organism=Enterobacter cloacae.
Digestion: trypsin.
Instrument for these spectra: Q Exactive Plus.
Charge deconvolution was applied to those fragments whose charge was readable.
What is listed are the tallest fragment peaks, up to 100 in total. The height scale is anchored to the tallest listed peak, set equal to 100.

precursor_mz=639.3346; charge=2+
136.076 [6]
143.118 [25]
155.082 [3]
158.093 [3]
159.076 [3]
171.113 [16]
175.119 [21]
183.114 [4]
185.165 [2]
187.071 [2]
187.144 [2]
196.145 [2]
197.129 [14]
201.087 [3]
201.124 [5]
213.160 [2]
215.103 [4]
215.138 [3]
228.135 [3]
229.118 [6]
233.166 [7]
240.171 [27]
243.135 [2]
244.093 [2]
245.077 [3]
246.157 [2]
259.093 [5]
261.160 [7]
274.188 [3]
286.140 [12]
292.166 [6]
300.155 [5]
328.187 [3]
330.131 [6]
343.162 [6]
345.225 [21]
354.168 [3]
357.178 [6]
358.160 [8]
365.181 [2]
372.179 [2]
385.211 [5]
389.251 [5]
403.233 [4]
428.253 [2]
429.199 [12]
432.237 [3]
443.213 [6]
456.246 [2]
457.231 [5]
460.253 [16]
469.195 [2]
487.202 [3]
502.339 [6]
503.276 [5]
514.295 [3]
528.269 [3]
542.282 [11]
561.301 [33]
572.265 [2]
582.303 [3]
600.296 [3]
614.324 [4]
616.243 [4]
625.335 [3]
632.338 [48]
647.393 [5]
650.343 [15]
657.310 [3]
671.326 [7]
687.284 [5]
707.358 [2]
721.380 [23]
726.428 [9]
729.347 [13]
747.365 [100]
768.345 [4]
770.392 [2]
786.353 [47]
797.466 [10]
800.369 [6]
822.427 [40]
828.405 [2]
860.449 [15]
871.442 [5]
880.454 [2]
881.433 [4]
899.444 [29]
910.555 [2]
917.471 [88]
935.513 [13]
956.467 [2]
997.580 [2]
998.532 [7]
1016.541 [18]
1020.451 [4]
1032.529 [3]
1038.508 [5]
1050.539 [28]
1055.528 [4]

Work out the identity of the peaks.
175.119 = y1 | 246.157 = y2 | 432.237 = y3 | 503.276 = y4 | 650.343 = y5 | 721.380 = y6 | 822.427 = y7 | 935.513 = y8 | 1050.539 = y9 | 228.135 = b3 | 343.162 = b4 | 456.246 = b5 | 158.093 = y1-NH3 | 428.253 = a5

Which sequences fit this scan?
GAVDLTAFAWAR
Reliability: 99%